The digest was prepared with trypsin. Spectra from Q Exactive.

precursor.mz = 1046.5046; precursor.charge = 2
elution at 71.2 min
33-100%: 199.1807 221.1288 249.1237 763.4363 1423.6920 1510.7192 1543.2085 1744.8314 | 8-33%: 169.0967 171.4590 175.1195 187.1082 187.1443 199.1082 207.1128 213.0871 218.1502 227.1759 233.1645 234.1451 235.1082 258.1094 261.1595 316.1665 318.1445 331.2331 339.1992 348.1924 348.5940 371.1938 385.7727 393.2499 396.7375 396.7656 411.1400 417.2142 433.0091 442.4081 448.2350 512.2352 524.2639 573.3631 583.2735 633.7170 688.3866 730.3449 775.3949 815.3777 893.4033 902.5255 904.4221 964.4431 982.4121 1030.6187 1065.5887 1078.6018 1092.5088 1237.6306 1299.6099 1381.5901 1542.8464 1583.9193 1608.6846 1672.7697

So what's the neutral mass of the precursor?
In daltons, 2090.995, from (m/z − 1.00728) × 2.

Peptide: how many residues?
It contains 19 residues.

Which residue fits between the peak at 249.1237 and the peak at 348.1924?
With a residue mass of 99.0684, valine (V) matches the gap of 99.0687.

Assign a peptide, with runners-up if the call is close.
TFVSFSGEGDYTIDEIIAK
Certainty: 0.90

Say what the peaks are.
[(218.1502, "y2"), (221.1288, "a2"), (249.1237, "b2"), (331.2331, "y3"), (348.1924, "b3"), (417.2142, "b4-H2O"), (573.3631, "y5"), (688.3866, "y6"), (902.5255, "y8"), (1065.5887, "y9"), (1237.6306, "y11"), (1423.6920, "y13"), (1510.7192, "y14"), (1744.8314, "y16")]

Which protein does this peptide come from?
V-type ATP synthase alpha chain (atpA, A0A0B7GUZ0, Treponema phagedenis), residues 168 to 186.

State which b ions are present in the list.
b2 and b3.

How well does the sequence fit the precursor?
We calculate m/z 1046.5097, so the error is -4.9 ppm.

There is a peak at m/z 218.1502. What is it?
Peak m/z 218.1502 -> y2: the last 2 residues (AK), charge 1+.